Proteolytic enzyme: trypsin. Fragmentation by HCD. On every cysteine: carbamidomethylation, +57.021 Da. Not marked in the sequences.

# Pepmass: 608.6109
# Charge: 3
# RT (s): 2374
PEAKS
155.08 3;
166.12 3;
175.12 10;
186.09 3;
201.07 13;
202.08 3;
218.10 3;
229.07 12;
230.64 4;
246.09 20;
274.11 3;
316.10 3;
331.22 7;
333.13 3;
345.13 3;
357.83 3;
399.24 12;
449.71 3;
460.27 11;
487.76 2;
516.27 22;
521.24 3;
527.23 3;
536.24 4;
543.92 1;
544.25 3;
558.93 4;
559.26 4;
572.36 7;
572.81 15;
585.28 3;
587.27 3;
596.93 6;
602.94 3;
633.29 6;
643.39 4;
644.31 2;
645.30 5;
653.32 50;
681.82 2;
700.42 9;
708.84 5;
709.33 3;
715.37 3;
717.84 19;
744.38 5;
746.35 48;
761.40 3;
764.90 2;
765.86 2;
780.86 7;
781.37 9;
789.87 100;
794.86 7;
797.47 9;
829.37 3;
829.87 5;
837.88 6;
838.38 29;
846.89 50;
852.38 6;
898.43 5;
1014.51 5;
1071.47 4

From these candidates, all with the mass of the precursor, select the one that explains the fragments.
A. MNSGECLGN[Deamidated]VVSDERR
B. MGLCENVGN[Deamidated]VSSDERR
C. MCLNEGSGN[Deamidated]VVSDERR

MNSGECLGN[Deamidated]VVSDERR, candidate A.

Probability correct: 99%
Matched peaks: y(2) 2+ (166.12) | y(1) (175.12) | int(NS) (202.08) | a(2) (218.10) | b(2)-NH3 (229.07) | y(3) 2+ (230.64) | b(2) (246.09) | int(SGE) (274.11) | b(3)-NH3 (316.10) | y(2) (331.22) | b(3) (333.13) | y(3) (460.27) | precursor-NH3 3+ (602.94) | y(5)-NH3 (645.30) | y(11) 2+ (653.32) | y(12)-H2O 2+ (708.84) | y(12)-NH3 2+ (709.33) | y(12) 2+ (717.84) | y(6)-NH3 (744.38) | y(13) 2+ (746.35) | y(6) (761.40) | y(14)-H2O 2+ (780.86) | y(14)-H2O 2+ M+1 (781.37) | y(14) 2+ (789.87) | y(15)-H2O 2+ (837.88) | y(15)-NH3 2+ (838.38) | y(15) 2+ (846.89) | y(9)-H2O (1014.51)